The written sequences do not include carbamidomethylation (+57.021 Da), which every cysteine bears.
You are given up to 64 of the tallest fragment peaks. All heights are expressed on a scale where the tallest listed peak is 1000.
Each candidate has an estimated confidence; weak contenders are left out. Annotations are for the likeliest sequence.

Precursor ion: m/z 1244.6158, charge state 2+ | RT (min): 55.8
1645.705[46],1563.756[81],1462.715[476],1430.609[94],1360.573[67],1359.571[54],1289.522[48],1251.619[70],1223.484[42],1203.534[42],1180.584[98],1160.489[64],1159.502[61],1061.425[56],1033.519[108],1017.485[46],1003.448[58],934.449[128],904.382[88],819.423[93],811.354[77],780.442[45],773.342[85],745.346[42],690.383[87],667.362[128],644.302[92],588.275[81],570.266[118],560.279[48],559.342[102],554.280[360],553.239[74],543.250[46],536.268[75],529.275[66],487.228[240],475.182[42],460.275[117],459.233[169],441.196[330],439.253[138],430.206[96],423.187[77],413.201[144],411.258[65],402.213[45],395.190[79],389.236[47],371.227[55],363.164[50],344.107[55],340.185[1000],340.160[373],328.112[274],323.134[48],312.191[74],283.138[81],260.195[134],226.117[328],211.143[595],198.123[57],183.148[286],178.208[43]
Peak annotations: 340.185: b3, 211.143: b2, 1462.715: y13, 340.160: internal PQN, 226.117: internal PQ, 183.148: a2, 487.228: internal PQNF, 439.253: b4, 260.195: y2, 934.449: y8, 460.275: y4, 1033.519: y9, 559.342: y5, 1180.584: y10, 430.206: internal PNAF, 819.423: y7, 644.302: internal PNAFVD, 690.383: y6, 1563.756: y14, 588.275: internal PQNFT, 283.138: internal PNA, 312.191: a3, 1251.619: y11, 529.275: internal PNAFV, 411.258: a4, 198.123: internal PQ-CO, 371.227: y3-H2O, 363.164: internal NFT, 389.236: y3, 475.182: internal VDEM
Proposed peptide: [+26.0157]-IAEVPQNFTPNAFVDEMVAELK, probability 0.90
Modifications: an acetaldehyde adduct on the N-terminus
Theoretical neutral mass: 2487.2356 Da
Matched intensity: 63%
Backbone bonds with an ion: 15 of 21
From protein: GMP synthase [glutamine-hydrolyzing] (guaA, A5FHB4)
Location: 187-208
Observed mass: 2487.217 Da
Order not shown by the fragments: I1-A2, P5-F8, P10-N11, L21-K22

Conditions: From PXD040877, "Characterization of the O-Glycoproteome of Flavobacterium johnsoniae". The sample was prepared from Flavobacterium johnsoniae UW101. Conditions of this sample: strain: UW101; material: soluble fraction; extract: SDS-PAGE gel bands, trypsin digest. Peptides were produced with trypsin as the protease. The instrument in this experiment was Orbitrap Fusion Lumos.